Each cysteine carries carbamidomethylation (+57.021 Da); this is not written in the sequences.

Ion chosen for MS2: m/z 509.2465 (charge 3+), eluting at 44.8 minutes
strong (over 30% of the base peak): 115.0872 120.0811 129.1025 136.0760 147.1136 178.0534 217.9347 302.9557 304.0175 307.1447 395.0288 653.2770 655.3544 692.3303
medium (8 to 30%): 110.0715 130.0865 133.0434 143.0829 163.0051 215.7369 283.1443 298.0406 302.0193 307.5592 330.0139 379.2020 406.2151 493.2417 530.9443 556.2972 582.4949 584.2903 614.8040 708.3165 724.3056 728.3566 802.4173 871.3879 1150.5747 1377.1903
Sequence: AADRIQFACSVCK
Assignment confidence: firm
PTMs: only the fixed ones
Calculated mass: 1524.7177 Da
Precursor error: -0.0 ppm
Cleavages seen: 8 of 12
From protein: A-kinase anchor protein 8 (AKAP8, O43823)
Precursor neutral mass: 1524.718 Da
Explained peaks:
Imm-F: 120.0811
y_1-18: 129.1025
y_2: 307.1447
a_2: 115.0872
b_6: 655.3544
y_5: 653.2770
y_11^2+: 692.3303
y_1: 147.1136
b_7: 802.4173
y_4: 493.2417
y_6: 724.3056
b_2: 143.0829
y_1-17: 130.0865
Imm-C(cam): 133.0434
y_7: 871.3879
y_3: 406.2151

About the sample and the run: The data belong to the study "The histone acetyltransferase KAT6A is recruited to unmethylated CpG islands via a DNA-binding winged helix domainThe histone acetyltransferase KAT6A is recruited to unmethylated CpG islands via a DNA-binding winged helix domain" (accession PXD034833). Sample species: Homo sapiens. Digestion enzyme: trypsin. Mass spectrometer: Q Exactive HF. Fragmentation method: HCD.